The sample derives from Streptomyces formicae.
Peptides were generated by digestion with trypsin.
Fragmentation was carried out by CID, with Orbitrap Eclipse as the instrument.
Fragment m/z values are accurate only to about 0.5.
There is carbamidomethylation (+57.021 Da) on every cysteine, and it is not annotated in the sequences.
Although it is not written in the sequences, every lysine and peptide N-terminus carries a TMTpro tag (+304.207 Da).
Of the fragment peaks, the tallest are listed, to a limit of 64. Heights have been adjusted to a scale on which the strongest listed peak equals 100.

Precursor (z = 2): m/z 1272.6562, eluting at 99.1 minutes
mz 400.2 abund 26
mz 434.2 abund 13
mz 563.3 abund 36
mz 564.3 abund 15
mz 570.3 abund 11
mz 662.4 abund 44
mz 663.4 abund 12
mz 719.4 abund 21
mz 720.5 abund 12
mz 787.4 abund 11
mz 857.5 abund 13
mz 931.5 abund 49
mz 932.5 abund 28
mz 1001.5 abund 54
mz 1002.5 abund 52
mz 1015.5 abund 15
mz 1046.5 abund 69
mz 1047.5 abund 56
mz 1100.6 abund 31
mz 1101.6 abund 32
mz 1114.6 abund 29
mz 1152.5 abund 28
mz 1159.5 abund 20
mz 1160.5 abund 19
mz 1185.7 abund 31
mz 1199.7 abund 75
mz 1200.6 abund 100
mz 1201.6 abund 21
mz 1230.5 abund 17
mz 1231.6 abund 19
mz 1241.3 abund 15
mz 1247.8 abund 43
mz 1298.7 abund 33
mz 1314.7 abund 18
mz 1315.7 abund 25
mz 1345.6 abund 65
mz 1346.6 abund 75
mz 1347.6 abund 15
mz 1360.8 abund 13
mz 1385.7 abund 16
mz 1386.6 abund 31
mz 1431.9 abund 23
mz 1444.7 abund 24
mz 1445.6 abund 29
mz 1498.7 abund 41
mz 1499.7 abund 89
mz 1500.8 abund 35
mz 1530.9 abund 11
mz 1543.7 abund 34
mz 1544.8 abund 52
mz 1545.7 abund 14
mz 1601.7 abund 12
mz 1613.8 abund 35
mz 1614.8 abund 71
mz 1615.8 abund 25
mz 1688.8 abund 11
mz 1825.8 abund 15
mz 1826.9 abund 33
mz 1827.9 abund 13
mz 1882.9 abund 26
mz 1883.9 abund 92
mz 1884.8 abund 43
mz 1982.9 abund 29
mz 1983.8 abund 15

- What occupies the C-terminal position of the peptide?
  Arginine [R].

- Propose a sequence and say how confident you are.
  EEVGPDDIADVVGSWTGIPAGR - 90%

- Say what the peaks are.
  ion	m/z
y12	1199.7
b7	1046.5
b10	1345.6
b7 M+1	1047.5
y10	1001.5
b6	931.5
b3	662.4
y15	1498.7
b2	563.3
y16	1613.8
b12	1543.7
y11	1100.6
b6 M+1	932.5
y4	400.2
y19	1882.9
b11	1444.7
b4	719.4
b8	1159.5
y13	1314.7
b9	1230.5
y14	1385.7
y18	1825.8
b2 M+1	564.3
b1	434.2
y8	857.5
b3 M+1	663.4
b4 M+1	720.5
y6	570.3